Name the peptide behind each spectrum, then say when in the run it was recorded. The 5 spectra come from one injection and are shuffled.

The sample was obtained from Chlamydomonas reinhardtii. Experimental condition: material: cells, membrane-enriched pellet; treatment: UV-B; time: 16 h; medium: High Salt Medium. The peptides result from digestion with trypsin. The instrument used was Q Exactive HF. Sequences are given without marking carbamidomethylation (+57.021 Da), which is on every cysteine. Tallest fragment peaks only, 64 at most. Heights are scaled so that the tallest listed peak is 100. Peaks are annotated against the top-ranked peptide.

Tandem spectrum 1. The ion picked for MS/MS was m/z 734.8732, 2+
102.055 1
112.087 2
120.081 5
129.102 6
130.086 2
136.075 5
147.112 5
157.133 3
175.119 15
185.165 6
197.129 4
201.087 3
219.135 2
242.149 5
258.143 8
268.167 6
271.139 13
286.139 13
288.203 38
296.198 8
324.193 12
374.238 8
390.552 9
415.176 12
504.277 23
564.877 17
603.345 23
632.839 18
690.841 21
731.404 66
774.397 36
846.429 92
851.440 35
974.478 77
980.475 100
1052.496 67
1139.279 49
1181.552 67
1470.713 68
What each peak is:
mz,ion
175.119,y1
288.203,y2
504.277,y4
603.345,y5
731.404,y6
846.429,y7
974.478,y8
324.193,b3
1181.552,b11
197.129,a2
296.198,a3
271.139,int(VGN)
112.087,imm(R-NH3)
Proposed sequence: (-17.03)-QLVGNQDQVTDLR
ID confidence: 99%
RT: 39.2 min

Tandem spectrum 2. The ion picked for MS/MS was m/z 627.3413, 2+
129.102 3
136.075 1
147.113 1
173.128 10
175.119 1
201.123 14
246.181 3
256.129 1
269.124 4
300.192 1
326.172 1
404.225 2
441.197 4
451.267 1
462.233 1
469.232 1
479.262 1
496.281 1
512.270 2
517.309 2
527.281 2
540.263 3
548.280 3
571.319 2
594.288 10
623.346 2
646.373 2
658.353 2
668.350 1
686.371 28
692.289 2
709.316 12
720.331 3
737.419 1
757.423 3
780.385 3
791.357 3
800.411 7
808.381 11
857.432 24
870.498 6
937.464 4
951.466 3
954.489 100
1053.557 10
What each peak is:
mz,ion
147.113,y1
246.181,y2
686.371,y6
800.411,y7
857.432,y8
954.489,y9
1053.557,y10
527.281,y10(2+)
201.123,b2
300.192,b3
129.102,y1-H2O
937.464,y9-NH3
469.232,y9-NH3(2+)
173.128,a2
269.124,int(PGN)
326.172,int(PLD)
441.197,int(PLDD)
479.262,int(PGNPL)
540.263,int(PLDDV)
594.288,int(PGNPLD)
Proposed sequence: TVVPGNPLDDVK
ID confidence: 99%
RT: 33.5 min

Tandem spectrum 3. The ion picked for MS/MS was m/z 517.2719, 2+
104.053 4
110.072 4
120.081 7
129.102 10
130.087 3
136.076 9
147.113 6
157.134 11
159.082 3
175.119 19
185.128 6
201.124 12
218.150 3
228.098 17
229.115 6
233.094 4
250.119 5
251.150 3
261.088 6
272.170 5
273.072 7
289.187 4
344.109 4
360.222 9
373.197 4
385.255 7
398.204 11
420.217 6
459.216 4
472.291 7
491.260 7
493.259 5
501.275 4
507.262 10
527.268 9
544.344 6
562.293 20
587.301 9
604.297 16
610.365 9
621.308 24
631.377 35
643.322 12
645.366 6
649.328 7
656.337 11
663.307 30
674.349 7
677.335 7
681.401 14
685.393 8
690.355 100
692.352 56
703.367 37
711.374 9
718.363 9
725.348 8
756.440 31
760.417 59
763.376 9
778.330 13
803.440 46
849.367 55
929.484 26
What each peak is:
mz,ion
147.113,y1
218.150,y2
289.187,y3
360.222,y4
544.344,y6
631.377,y7
760.417,y8
129.102,y1-H2O
130.087,y1-NH3
201.124,y2-NH3
104.053,imm(M)
Proposed sequence: AAMESALAAAK
ID confidence: 99%
RT: 16.2 min

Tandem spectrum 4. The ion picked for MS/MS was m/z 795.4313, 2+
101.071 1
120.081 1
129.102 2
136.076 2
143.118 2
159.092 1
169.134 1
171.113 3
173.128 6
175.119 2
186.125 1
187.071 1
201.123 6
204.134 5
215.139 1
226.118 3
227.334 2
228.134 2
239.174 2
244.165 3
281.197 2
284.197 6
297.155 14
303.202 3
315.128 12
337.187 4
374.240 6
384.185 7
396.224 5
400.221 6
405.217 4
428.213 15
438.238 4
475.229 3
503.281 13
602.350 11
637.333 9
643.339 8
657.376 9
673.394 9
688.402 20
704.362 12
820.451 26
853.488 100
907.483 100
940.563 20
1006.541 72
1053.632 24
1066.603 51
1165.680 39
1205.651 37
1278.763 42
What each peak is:
mz,ion
204.134,y2
303.202,y3
374.240,y4
503.281,y5
602.350,y6
673.394,y7
820.451,y8
907.483,y9
1006.541,y10
1205.651,y12
201.123,b2
129.102,y1-H2O
186.125,y2-H2O
643.339,y13-NH3(2+)
438.238,b5-H2O
173.128,a2
143.118,int(AV-CO)
171.113,int(AV)
228.134,int(QV)
297.155,int(PAQ)
384.185,int(SPAQ)
396.224,int(PAQV)
101.071,imm(Q)
120.081,imm(F)
Proposed sequence: SLSPAQVSFAVEAVGK
ID confidence: 99%
RT: 59.3 min

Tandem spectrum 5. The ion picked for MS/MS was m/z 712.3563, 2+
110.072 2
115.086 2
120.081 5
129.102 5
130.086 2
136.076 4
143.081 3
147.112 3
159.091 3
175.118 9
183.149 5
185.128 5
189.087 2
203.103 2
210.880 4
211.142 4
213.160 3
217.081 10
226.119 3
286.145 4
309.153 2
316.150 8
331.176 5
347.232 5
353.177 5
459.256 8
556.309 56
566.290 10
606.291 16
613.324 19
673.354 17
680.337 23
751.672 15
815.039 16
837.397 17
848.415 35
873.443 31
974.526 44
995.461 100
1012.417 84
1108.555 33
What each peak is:
mz,ion
175.118,y1
606.291,y5
848.415,y7
995.461,y8
1108.555,y9
217.081,b2
316.150,b3
189.087,a2
120.081,imm(F)
Proposed sequence: SEVLFLETNSER
ID confidence: 99%
RT: 41.2 min